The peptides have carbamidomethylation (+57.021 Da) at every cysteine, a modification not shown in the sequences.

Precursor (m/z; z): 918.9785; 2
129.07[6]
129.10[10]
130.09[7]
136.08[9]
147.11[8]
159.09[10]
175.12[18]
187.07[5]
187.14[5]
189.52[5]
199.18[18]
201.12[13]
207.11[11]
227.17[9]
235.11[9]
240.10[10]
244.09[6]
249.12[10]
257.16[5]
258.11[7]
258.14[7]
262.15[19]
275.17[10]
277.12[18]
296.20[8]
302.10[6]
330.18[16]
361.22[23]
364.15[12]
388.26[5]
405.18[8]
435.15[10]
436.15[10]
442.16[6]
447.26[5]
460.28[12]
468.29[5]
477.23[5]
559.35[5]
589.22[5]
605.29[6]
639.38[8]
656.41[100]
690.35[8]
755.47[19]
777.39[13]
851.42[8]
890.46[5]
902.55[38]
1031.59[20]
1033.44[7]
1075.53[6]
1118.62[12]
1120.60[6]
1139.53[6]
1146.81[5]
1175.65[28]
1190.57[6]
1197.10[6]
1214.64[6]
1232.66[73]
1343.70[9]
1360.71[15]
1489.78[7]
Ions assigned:
* 175.12 = y1
* 201.12 = b2
* 207.11 = internal SF-CO
* 235.11 = internal SF
* 240.10 = internal EQ-H2O
* 249.12 = internal FE-CO
* 258.11 = internal EQ
* 262.15 = y2
* 277.12 = internal FE
* 296.20 = internal VPV
* 330.18 = b3-H2O
* 361.22 = y3
* 364.15 = internal SFE
* 405.18 = internal FEQ
* 460.28 = y4
* 477.23 = b4
* 559.35 = y5
* 605.29 = b5
* 639.38 = y6-NH3
* 656.41 = y6
* 755.47 = y7
* 902.55 = y8
* 1031.59 = y9
* 1118.62 = y10
* 1175.65 = y11
* 1214.64 = y12-H2O
* 1232.66 = y12
* 1343.70 = y13-NH3
* 1360.71 = y13
* 1489.78 = y14
Best hit: LSFEQGGSEFVPVVVSR - almost certain, 99%
Elemental formula: C83H129N21O26; Theoretical neutral mass: 1835.9418 Da; Precursor mass error: +0.4 ppm; Share of listed intensity explained: 69%; Bonds covered: 15 of 16; Protein match: Intraflagellar transport protein 122 homolog (IFT122, Q9HBG6); Location: 1154-1170

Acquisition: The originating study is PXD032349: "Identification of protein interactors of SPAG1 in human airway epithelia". Source species: Homo sapiens. Proteins were proteolysed with trypsin. Tandem mass spectra were obtained on Q Exactive HF by means of HCD fragmentation.